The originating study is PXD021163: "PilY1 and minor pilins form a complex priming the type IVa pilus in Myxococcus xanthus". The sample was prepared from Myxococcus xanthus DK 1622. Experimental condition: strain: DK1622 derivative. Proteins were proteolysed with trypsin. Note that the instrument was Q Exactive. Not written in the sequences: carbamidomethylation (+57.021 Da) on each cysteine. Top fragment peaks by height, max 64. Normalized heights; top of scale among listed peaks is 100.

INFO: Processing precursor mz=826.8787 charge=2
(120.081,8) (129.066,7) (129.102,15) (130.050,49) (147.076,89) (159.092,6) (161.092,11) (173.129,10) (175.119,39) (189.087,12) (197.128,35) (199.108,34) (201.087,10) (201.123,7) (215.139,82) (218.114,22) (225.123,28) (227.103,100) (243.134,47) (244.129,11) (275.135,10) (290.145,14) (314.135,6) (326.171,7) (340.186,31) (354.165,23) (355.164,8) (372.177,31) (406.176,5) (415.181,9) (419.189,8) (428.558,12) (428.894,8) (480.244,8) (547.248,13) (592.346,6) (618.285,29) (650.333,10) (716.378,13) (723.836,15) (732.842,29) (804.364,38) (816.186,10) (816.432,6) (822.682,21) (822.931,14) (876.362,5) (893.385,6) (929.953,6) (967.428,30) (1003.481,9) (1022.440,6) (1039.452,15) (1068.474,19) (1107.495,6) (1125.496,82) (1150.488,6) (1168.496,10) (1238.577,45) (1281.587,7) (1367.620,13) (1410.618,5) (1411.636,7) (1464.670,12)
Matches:
- TSPELGTYWAQEDR (firm)
Modified residues: none
Monoisotopic mass: 1651.7478 Da
Error: -3.0 ppm
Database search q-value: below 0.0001
Source protein: Alpha-2-macroglobulin (MXAN_2974, Q1D840)
Species: Myxococcus xanthus
Fragment annotation: y1 = 175.119, y2 = 290.145, y3 = 419.189, y4 = 547.248, y5 = 618.285, y6 = 804.364, y7 = 967.428, y8 = 1068.474, y9 = 1125.496, y10 = 1238.577, y11 = 1367.620, y12 = 1464.670, y12++ = 732.842, b2 = 189.087, b4 = 415.181, y9-H2O = 1107.495, y12-H2O++ = 723.836, a2 = 161.092, int SPE = 314.135, int PEL = 340.186, imm(W) = 159.092